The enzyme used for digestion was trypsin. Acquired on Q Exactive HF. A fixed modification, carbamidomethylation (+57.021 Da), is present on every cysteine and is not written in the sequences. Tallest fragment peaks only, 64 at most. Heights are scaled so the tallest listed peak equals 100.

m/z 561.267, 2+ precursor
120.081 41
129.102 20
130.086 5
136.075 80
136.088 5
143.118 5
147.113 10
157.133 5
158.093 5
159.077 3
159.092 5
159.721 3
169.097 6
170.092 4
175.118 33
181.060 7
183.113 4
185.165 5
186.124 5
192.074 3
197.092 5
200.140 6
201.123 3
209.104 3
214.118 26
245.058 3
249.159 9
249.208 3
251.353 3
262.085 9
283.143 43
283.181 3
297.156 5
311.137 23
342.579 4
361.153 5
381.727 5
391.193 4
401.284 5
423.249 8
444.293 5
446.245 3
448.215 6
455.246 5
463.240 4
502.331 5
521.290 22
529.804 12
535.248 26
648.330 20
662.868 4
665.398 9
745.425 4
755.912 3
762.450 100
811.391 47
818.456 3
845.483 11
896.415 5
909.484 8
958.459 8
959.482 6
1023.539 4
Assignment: YFYLSGTDR
Assignment confidence: 99%
PTMs: none | Molecular formula: C52H72N12O16 | Intensity explained: 46% | Bond coverage: 7 of 8 | Residues the ladder does not order: T7-D8
Ions assigned: 120.081 imm(F) | 136.075 imm(Y) | 158.093 y1-NH3+ | 159.077 int(GT) | 175.118 y1+ | 183.113 int(LS-H2O) | 201.123 int(LS) | 283.143 a2+ | 311.137 b2+ | 391.193 y3+ | 448.215 y4+ | 535.248 y5+ | 648.330 y6+ | 811.391 y7+ | 958.459 y8+